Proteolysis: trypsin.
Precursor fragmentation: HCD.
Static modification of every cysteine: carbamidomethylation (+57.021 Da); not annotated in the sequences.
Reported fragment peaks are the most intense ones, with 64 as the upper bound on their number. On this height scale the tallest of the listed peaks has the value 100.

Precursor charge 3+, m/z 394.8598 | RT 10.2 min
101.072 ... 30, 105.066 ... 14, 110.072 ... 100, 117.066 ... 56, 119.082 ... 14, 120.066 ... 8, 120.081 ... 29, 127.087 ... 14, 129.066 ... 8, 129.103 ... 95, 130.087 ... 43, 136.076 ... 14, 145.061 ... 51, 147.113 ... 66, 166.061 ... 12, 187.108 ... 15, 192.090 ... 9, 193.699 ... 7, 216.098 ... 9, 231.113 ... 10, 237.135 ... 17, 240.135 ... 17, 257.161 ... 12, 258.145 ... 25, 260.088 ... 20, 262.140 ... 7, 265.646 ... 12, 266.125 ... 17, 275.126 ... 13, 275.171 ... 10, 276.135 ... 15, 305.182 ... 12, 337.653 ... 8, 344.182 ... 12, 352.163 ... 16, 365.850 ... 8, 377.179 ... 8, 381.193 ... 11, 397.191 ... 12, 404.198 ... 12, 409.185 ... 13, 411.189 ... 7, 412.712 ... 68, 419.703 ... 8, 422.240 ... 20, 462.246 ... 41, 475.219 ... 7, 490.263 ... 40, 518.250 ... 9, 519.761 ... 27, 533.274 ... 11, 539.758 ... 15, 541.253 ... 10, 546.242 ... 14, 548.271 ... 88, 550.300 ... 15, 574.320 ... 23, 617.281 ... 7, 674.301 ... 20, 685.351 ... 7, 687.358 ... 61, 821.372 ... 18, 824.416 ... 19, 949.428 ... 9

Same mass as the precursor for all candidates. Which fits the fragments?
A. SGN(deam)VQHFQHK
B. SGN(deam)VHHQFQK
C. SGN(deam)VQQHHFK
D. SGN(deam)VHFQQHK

B fits best. The counts of b and y ions that match are 8 for A, 13 for B, 8 for C and 10 for D.

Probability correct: 99%
Explained peaks:
147.113	y1
275.171	y2
422.240	y3
550.300	y4
687.358	y5
344.182	y5²⁺
824.416	y6
412.712	y6²⁺
462.246	y7²⁺
519.761	y8²⁺
548.271	y9²⁺
365.850	y9³⁺
145.061	b2
260.088	b3
129.103	y1-H2O
130.087	y1-NH3
257.161	y2-H2O
258.145	y2-NH3
533.274	y4-NH3
404.198	y6-NH3²⁺
539.758	y9-NH3²⁺
117.066	a2
237.135	int VH
266.125	int HQ
275.126	int HH
276.135	int QF
352.163	int N(deam)VH
409.185	int GN(deam)VH
541.253	int HQFQ
101.072	Imm-Q
110.072	Imm-H
120.081	Imm-F